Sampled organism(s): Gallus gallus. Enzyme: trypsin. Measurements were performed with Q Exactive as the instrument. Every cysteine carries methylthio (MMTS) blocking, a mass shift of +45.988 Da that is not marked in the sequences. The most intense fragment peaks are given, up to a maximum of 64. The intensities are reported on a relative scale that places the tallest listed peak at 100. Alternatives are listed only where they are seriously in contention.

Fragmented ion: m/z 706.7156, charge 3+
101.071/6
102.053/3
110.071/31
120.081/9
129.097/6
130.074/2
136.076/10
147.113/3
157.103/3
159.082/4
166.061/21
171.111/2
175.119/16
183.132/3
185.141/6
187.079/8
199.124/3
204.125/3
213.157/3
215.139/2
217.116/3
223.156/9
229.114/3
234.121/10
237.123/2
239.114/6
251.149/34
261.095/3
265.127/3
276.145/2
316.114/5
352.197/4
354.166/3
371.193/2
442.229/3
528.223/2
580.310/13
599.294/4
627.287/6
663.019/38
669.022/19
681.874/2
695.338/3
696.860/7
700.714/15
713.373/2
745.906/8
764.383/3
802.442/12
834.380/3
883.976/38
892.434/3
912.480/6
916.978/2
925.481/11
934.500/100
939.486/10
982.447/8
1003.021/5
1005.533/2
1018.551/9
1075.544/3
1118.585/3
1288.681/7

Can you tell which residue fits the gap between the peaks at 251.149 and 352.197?
The observed gap, 101.048, agrees with the residue mass of threonine (T), 101.048.

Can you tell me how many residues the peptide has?
The peptide is 17 residues long.

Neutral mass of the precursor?
The value is 2117.125 Da, the product of (m/z − 1.00728) and 3.

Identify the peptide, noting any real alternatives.
  IHTYLQSTRPIIDLYER - confident, 99%

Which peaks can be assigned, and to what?
101.07  Imm-Q
110.07  Imm-H
136.08  Imm-Y
175.12  y1
223.16  a2
239.11  int(HT)
251.15  b2
352.20  b3
580.31  y4
669.02  y16^3
681.87  y11^2
695.34  y5
700.71  prec-H2O^3
745.91  y12^2
802.44  y13^2
883.98  y14^2
925.48  y15-H2O^2
934.50  y15^2
1003.02  y16^2
1018.55  y8